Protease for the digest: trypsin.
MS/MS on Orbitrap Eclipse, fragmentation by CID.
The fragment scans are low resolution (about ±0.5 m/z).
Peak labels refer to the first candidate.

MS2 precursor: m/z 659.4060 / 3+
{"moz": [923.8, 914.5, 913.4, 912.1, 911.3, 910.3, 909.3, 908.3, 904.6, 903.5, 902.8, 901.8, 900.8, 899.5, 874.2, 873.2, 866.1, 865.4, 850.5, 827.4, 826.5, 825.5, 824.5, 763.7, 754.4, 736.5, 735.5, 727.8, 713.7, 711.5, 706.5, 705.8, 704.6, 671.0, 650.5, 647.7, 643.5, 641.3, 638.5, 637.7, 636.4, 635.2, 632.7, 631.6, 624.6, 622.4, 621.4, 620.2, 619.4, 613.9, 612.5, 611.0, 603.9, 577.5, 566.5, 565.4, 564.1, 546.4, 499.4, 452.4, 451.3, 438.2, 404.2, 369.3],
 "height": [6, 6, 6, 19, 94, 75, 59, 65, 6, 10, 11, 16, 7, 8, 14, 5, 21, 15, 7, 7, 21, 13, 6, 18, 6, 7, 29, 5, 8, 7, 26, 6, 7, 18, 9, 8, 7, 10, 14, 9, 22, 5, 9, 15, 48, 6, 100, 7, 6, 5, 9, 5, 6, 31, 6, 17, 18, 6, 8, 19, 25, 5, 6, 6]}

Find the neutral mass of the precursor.
A neutral mass of 1975.196 Da follows from (m/z − 1.00728) × 3.

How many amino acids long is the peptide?
Number of residues: 9.

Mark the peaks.
y1 (451.3), b4^2 or y7^2 (564.1), y2 (565.4), y2 isotope (566.5), y3-NH3 (619.4), b5^2 (621.4), y3 (636.4), b6^2 (671.0), b7^2 (706.5), y4 (735.5), y4 isotope (736.5), b8^2 (763.7)

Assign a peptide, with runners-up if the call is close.
[TMTpro]-K[TMTpro]LFEDVANK[TMTpro] 99%